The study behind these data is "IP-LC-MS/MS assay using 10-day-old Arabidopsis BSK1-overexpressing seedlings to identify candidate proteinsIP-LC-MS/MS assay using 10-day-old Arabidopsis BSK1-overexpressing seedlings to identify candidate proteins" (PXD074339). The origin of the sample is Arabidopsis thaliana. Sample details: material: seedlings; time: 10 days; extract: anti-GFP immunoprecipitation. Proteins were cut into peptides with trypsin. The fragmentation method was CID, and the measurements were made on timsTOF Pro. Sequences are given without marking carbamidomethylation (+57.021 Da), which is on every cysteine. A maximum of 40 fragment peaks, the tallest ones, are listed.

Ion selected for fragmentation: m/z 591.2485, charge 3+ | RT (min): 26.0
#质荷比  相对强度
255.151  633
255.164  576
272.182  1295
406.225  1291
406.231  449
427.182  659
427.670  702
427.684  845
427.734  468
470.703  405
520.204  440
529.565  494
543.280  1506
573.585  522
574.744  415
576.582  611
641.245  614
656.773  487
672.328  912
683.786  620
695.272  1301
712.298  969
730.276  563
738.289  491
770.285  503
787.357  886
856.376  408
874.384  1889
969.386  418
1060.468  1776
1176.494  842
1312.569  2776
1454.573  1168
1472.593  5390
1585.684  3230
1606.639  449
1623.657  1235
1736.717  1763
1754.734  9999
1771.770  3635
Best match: WICHDWSDEHCVK
How sure: 0.99
Not ruled out: none
Modifications: only the fixed ones
Calculated monoisotopic mass: 1770.7243 Da
Mass error: -0.3 ppm
Matched intensity: 48%
Measured neutral mass: 1770.724 Da
Stretches of unproven order: H4-D5, H10-K13
Peak annotations:
272.182: a2
543.280: y4
672.328: y5
712.298: b5
787.357: y6
856.376: y7-H2O
874.384: y7
1060.468: y8
1312.569: y10
1454.573: y11-H2O
1472.593: y11
1585.684: y12
1771.770: parent